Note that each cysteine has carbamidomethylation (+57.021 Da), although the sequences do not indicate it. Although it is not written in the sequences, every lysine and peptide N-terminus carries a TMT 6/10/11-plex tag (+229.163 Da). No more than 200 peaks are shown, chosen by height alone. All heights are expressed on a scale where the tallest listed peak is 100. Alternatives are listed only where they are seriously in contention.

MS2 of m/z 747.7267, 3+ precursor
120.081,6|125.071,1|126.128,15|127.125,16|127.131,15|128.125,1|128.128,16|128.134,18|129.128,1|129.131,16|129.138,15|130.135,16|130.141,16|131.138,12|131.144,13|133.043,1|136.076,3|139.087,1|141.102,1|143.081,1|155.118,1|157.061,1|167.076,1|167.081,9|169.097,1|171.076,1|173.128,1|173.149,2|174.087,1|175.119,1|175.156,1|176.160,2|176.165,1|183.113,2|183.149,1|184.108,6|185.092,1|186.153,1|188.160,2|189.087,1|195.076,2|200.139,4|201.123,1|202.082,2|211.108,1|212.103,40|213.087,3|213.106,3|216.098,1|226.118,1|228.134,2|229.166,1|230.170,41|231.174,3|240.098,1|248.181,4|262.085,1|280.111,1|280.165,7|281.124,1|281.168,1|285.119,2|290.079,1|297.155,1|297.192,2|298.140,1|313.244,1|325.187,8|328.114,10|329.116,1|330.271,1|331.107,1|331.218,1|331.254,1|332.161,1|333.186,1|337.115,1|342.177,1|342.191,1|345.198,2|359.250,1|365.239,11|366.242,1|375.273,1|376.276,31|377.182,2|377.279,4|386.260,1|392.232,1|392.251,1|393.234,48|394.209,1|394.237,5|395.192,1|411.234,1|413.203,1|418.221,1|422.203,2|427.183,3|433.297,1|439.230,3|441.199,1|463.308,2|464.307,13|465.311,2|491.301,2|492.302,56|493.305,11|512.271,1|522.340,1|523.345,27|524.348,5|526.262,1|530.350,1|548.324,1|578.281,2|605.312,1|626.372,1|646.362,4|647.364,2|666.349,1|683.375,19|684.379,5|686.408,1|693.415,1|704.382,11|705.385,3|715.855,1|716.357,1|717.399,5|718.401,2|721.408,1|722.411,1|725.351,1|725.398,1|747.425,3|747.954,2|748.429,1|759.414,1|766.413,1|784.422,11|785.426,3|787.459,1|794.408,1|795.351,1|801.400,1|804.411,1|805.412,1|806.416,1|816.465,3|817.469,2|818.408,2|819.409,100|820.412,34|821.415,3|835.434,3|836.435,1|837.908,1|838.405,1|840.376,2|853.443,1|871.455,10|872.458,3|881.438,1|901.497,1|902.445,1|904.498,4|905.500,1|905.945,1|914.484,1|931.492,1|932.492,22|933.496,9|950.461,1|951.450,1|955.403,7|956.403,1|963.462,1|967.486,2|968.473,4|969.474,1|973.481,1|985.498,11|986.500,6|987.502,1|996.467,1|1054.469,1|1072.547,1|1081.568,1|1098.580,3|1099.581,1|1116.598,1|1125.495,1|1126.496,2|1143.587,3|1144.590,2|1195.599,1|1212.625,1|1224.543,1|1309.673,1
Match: YVPDDIPNINSTCFK, 99%
Elemental formula: C95[13C]8H159N21[15N]2O30S
Explained intensity: 83%
Bond coverage: 13 of 14
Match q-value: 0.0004
Precursor neutral mass: 2240.158 Da
Residues the ladder does not order: P3-D4
Matched peaks:
120.08	immonium F
126.13	reporter ion
127.13	reporter ion
127.13	reporter ion
128.13	reporter ion
128.13	reporter ion
128.13	reporter ion
129.13	reporter ion
129.13	reporter ion
129.14	reporter ion
130.14	reporter ion
130.14	reporter ion
131.14	reporter ion
131.14	reporter ion
133.04	immonium C(cam)
136.08	immonium Y
171.08	internal ST-18
174.09	internal NS-28
184.11	internal PN-28
185.09	internal PD-28
189.09	internal ST
200.14	internal NI-28
202.08	internal NS
212.10	internal PN
213.09	internal PD
213.11	internal PN+i
228.13	internal NI
230.17	cleaved tag
231.17	cleaved tag+i
262.09	internal TC
325.19	internal IPN
328.11	internal PDD
329.12	internal PDD+i
342.18	internal NIN
342.19	y3^2
359.25	y1-17
365.24	a1
366.24	a1+i
376.28	y1
377.28	y1+i
393.23	b1
394.24	b1+i
427.18	internal VPDD
439.23	internal PNIN
441.20	internal PDDI
464.31	a2
465.31	a2+i
492.30	b2
493.31	b2+i
523.35	y2
524.35	y2+i
526.26	internal PNINS
666.35	y3-17
683.38	y3
684.38	y3+i
704.38	b4
705.39	b4+i
766.41	y4-18
784.42	y4
785.43	y4+i
801.40	b5-18
819.41	b5
820.41	b5+i
821.42	b5+2i
853.44	y5-18
871.46	y5
872.46	y5+i
904.50	a6
905.50	a6+i
914.48	b6-18
932.49	b6
933.50	b6+i
967.49	y6-18
968.47	y6-17
969.47	y6-17+i
985.50	y6
986.50	y6+i
987.50	y6+2i
1098.58	y7
1099.58	y7+i
1143.59	b8
1144.59	b8+i
1195.60	y8-17
1212.63	y8
1309.67	y9

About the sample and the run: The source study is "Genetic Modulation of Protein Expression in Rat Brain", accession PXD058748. The sample is from Rattus norvegicus. Experimental condition: material: whole brain. The protease here was trypsin. Mass spectrometer: Orbitrap Fusion. Fragmentation method: HCD.